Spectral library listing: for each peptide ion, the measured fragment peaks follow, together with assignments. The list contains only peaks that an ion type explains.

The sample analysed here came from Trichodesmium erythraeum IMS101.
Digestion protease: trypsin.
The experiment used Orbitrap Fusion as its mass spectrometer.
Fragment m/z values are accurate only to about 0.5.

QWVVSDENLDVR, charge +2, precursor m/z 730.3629
#1 m=1168.49;h=9 b10-H2O
#2 m=1145.49;h=44 y10
#3 m=1047.42;h=28 y9 iso1
#4 m=1046.48;h=63 y9
#5 m=948.38;h=35 y8 iso1
#6 m=947.39;h=83 y8
#7 m=929.50;h=4 y8-H2O
#8 m=861.29;h=10 y7 iso1
#9 m=860.44;h=23 y7
#10 m=746.41;h=9 y6 iso1
#11 m=745.34;h=35 y6
#12 m=721.32;h=15 parent-H2O++
#13 m=697.28;h=7 b6-H2O
#14 m=616.30;h=13 y5
#15 m=502.20;h=4 y4
#16 m=495.28;h=9 b4-H2O
#17 m=415.23;h=8 b3 iso1
#18 m=414.24;h=19 b3
#19 m=398.23;h=5 b3-NH3 iso1
#20 m=397.13;h=24 b3-NH3
#21 m=396.17;h=21 b3-H2O
#22 m=389.19;h=16 y3
#23 m=386.21;h=5 a3
#24 m=315.14;h=18 b2
#25 m=297.14;h=27 b2-H2O
#26 m=287.11;h=38 a2
#27 m=274.19;h=100 y2
#28 m=257.19;h=6 y2-NH3
#29 m=175.10;h=15 y1
#30 m=158.14;h=5 y1-NH3
#31 m=157.14;h=5 y1-H2O
Estimated probability: 0.99

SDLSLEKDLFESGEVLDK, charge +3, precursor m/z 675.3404
#1 m=1136.46;h=13 y10
#2 m=1023.48;h=25 y9
#3 m=1002.45;h=15 b9 iso1
#4 m=1001.45;h=22 b9
#5 m=888.36;h=40 b8
#6 m=876.42;h=51 y8
#7 m=870.39;h=15 b8-H2O
#8 m=855.38;h=13 y15++
#9 m=748.41;h=39 y7 iso1
#10 m=747.35;h=100 y7
#11 m=661.35;h=12 y6 iso1
#12 m=660.32;h=38 y6
#13 m=603.25;h=23 y5
#14 m=474.18;h=28 y4
#15 m=403.14;h=21 b4
#16 m=385.13;h=25 b4-H2O
#17 m=375.17;h=46 y3
#18 m=262.08;h=34 y2
#19 m=244.07;h=15 y2-H2O
#20 m=203.08;h=30 b2
#21 m=129.13;h=41 y1-H2O
Estimated probability: 0.99